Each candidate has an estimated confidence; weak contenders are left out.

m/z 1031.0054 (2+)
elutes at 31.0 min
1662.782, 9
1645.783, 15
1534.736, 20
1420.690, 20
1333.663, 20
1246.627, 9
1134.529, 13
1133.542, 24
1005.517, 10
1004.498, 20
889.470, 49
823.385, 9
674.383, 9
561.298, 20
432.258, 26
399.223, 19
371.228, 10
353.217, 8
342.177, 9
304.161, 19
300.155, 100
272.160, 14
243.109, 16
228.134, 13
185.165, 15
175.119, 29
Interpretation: ADIVQNSSLEDSQIEKER (0.99)
Mods: none; Chemical formula: C84H141N25O35; Mass error: -2.9 ppm; Matched intensity: 88%; Backbone bonds with an ion: 14 of 17; Observed mass: 2059.996 Da; Order taken from the database: A1-I3, S12-Q13
Peak assignments: 175.119 = y1, 304.161 = y2, 432.258 = y3, 561.298 = y4, 674.383 = y5, 889.470 = y7, 1004.498 = y8, 1133.542 = y9, 1246.627 = y10, 1333.663 = y11, 1420.690 = y12, 1534.736 = y13, 1662.782 = y14, 300.155 = b3, 399.223 = b4, 823.385 = y14-NH3++, 272.160 = a3, 371.228 = a4, 228.134 = internal VQ, 243.109 = internal QN, 342.177 = internal VQN

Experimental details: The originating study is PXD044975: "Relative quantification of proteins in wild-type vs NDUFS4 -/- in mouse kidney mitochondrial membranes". Sample species: Mus musculus. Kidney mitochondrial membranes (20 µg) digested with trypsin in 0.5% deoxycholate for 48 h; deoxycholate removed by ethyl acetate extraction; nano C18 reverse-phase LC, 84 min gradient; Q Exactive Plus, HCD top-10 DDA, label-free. Sample conditions: material: kidney mitochondrial membranes; genotype: Ndufs4 knockout (-/-); health: Leigh syndrome model; time: age 4-5 weeks. Proteolysis: trypsin. Note that fragmentation was by HCD.